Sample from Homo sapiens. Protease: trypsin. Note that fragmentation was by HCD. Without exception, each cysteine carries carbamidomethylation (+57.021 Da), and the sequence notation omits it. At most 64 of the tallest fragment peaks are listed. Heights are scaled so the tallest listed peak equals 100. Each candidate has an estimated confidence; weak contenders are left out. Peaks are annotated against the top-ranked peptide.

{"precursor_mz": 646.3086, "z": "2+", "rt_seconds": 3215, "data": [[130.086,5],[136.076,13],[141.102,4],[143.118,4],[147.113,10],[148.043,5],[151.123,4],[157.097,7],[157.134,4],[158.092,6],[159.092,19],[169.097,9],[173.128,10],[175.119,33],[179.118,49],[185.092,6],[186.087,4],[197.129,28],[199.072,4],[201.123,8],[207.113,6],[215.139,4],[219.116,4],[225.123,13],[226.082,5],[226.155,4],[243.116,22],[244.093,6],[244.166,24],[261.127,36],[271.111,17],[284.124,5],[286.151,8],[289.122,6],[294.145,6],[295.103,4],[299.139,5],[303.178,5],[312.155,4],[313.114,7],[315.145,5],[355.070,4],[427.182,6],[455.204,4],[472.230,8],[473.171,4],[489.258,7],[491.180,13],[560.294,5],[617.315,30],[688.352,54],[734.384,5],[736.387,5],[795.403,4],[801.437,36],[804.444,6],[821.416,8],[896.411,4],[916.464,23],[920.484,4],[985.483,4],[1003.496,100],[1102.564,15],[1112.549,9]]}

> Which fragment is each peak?
158.092 → y1-17
159.092 → immonium W
175.119 → y1
225.123 → b2-64
261.127 → a2
271.111 → b2-18
286.151 → y2-17
289.122 → b2
303.178 → y2
312.155 → b3-64
315.145 → internal WQ
427.182 → b4-64
472.230 → y3-17
473.171 → b4-18
489.258 → y3
491.180 → b4
560.294 → y4
617.315 → y5
688.352 → y6
801.437 → y7
916.464 → y8
985.483 → y9-18
1003.496 → y9
1102.564 → y10

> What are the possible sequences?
{"[Acetyl]-M[Oxidation]VSDIAGAWQR": "high, 99%"}

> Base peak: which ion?
m/z 1003.496 is y9: the last 9 residues (SDIAGAWQR), charge 1+.

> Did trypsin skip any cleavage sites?
None were missed.

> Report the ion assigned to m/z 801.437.
The ion y7 accounts for m/z 801.437: the last 7 residues (IAGAWQR), charge 1+.

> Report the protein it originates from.
Alpha-actinin-2 (ACTN2, P35609), residues 367 to 377.